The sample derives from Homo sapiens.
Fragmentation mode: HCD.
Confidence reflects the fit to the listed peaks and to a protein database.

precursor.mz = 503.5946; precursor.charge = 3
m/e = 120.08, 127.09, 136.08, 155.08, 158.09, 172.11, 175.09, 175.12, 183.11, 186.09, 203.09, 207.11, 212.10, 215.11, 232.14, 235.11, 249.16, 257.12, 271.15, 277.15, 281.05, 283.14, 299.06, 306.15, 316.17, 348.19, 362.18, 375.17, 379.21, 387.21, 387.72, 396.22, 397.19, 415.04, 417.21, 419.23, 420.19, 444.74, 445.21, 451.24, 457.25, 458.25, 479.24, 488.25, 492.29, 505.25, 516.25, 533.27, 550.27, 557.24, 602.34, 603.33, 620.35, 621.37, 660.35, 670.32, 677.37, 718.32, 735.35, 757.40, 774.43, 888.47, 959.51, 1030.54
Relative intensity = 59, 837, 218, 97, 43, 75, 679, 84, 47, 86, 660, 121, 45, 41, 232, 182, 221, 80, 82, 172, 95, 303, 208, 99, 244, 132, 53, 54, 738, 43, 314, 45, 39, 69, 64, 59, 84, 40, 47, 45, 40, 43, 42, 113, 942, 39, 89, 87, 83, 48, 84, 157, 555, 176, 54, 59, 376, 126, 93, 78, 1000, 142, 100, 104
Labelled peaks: 774.43 = y7 | 492.29 = y4 | 127.09 = PG-CO internal | 379.21 = y3 | 175.09 = a2 | 203.09 = b2 | 620.35 = y5 | 677.37 = y6 | 387.72 = y7++ | 283.14 = ANP internal | 316.17 = b3 | 232.14 = y2 | 249.16 = LY-CO internal | 136.08 = immonium Y | 235.11 = YA internal | 277.15 = LY internal | 603.33 = y5-NH3 | 888.47 = y8 | 348.19 = LYA internal | 718.32 = b7-NH3 | 207.11 = YA-CO internal | 1030.54 = y10 | 959.51 = y9 | 306.15 = YAA internal | 155.08 = PG internal | 735.35 = b7 | 186.09 = AN internal | 420.19 = YAAN internal | 175.12 = y1 | 550.27 = b5 | 257.12 = AAN internal | 757.40 = y7-NH3 | 419.23 = LYAA internal | 120.08 = immonium F | 660.35 = y6-NH3 | 362.18 = y3-NH3 | 451.24 = a4 | 212.10 = NP internal | 396.22 = PGQL internal | 158.09 = y1-NH3 | 479.24 = b4 | 215.11 = y2-NH3 | 444.74 = y8++ | 397.19 = NPGQ internal
Interpretation: AMLYAANPGQLFGR
Certainty: confident, 99%
Other contenders: none
Elemental formula: C68H105N19O18S | Explained intensity: 86% | Backbone bonds with an ion: 12 of 13 | Neutral mass: 1507.762 Da